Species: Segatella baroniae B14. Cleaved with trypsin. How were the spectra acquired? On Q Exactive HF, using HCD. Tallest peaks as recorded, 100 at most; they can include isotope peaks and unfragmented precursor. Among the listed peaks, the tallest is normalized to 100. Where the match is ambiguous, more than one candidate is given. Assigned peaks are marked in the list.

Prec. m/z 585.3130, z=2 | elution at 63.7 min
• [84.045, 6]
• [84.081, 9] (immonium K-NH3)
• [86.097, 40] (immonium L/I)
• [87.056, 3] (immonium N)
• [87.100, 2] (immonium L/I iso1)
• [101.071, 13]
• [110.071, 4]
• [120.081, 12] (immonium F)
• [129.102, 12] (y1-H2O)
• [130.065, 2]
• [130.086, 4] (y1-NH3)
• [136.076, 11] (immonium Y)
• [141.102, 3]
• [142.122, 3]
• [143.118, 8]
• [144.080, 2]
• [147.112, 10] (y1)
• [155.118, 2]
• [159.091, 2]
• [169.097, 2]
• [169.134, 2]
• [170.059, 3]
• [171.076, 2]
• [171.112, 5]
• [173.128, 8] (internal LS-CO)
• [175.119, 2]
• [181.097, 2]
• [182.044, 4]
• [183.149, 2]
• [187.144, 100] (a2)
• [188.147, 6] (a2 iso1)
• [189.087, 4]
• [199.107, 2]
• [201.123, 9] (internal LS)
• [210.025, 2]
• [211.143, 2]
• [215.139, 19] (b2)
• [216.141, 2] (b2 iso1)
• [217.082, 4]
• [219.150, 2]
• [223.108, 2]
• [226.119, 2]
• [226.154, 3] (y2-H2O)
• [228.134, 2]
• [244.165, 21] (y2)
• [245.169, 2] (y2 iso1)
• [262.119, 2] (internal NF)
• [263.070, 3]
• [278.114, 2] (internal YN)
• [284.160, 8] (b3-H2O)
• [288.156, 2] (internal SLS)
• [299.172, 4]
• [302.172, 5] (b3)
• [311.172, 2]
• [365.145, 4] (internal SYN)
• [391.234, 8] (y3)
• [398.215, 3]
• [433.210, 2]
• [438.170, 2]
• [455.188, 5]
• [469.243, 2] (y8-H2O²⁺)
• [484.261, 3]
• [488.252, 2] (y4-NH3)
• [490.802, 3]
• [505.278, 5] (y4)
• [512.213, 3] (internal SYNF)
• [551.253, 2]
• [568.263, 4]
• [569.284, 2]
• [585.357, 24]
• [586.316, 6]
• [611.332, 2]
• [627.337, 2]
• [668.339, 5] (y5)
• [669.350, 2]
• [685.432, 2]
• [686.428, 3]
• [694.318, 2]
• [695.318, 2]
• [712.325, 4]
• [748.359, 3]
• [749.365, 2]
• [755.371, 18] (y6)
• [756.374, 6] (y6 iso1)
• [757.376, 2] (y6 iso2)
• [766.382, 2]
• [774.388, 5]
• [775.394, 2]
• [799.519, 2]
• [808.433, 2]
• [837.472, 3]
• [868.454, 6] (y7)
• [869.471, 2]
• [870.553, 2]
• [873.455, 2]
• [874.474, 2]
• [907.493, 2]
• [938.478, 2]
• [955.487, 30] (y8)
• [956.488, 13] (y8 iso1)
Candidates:
  TLSLSYNFPK (prob. 99%)
Elemental formula: C55H84N12O16
Calculated monoisotopic mass: 1168.6128 Da
Mass error: -1.2 ppm
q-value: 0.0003